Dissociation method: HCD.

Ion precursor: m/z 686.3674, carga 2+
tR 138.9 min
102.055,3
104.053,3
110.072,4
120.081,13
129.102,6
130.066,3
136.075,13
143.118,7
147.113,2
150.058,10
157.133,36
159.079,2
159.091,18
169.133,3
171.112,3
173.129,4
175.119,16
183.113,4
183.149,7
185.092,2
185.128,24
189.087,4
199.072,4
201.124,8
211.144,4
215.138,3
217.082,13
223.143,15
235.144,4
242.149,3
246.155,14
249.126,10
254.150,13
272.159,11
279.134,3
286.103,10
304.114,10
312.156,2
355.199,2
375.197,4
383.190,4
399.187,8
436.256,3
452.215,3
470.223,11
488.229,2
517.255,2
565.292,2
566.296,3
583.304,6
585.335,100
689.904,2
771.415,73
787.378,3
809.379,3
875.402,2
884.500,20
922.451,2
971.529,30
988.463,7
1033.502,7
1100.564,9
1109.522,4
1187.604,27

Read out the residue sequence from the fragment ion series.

The 2+ precursor ion, m/z 686.3674, has neutral mass 1370.720 Da.

y series read C-terminus first; origin at water plus a proton (19.018):
y1 175.119: +156.101 = R
y2 246.155: +71.036 = A
y3 375.197: +129.042 = E
y5 585.335: +210.138 = a gap, perhaps L/I + P
y6 771.415: +186.080 = W
y7 884.500: +113.085 = L/I
y8 971.529: +87.029 = S
y9 1100.564: +129.035 = E
y10 1187.604: +87.040 = S
Step from the final y ion to the whole peptide (MH+): 184.12 = a gap, perhaps A + L/I

Reading the b ions from the N-terminus, with a proton (1.007) as the start:
b2 185.128: +184.121 = a gap, perhaps A + L/I
b3 272.159: +87.031 = S
b5 488.229: +216.070 = a gap, perhaps D + T, or E + S

Result: <184.121>SESLW<210.138>EAR, incomplete where a mass is shown. L stands for leucine or isoleucine, which have the same mass.

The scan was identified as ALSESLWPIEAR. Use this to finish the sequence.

The gap of 184.121 is AL, calculated 184.121.
The gap of 210.138 is PI, calculated 210.137.
Whole peptide: calculated 1370.719 Da, measured 1370.720.

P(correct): 99%
Identified fragments: y5 = 585.34, y6 = 771.42, a2 = 157.13, y8 = 971.53, y10 = 1187.60, b2 = 185.13, y7 = 884.50, immonium W = 159.09, y1 = 175.12, y2 = 246.16, b3-H2O = 254.15, int(SE) = 217.08, b3 = 272.16, b5-H2O = 470.22, int(SES-H2O) = 286.10, int(SES) = 304.11, y9 = 1100.56, int(LS) = 201.12, int(PI-CO) = 183.15, b6-H2O = 583.30, y3 = 375.20, int(SE-CO) = 189.09, b4-H2O = 383.19, int(LS-CO) = 173.13, int(PI) = 211.14, int(SE-H2O) = 199.07, int(LS-H2O) = 183.11, immonium E = 102.06, b5 = 488.23